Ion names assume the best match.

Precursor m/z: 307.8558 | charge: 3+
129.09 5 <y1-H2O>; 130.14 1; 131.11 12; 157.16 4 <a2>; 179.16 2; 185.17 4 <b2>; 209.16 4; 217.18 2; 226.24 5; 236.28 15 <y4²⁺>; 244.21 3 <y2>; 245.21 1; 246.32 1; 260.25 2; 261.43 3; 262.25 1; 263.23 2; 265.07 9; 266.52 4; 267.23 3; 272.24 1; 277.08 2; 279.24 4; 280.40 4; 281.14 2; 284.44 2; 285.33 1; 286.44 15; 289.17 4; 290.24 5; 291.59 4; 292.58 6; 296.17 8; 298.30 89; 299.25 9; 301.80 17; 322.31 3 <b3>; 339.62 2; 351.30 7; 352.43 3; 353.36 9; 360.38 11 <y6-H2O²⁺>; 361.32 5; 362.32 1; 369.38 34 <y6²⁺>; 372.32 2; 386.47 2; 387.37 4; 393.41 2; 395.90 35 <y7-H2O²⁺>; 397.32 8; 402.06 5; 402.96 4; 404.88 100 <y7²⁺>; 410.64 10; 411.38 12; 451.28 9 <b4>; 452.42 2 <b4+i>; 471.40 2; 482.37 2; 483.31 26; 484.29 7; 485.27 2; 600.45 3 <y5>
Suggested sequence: IAHEVKPK
Conf.: 99%
Mods: none; Molecular formula: C42H72N12O11; Theoretical neutral mass: 920.5444 Da; Explained intensity: 40%; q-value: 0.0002; Neutral mass: 920.546 Da

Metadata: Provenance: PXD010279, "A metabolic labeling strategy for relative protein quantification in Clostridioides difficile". Sampled organism(s): Clostridioides difficile 630. Digestion of the proteins employed trypsin. Spectra were recorded on LTQ Orbitrap Velos using CID fragmentation. Fragments were measured at unit resolution, so match them within 0.5 m/z.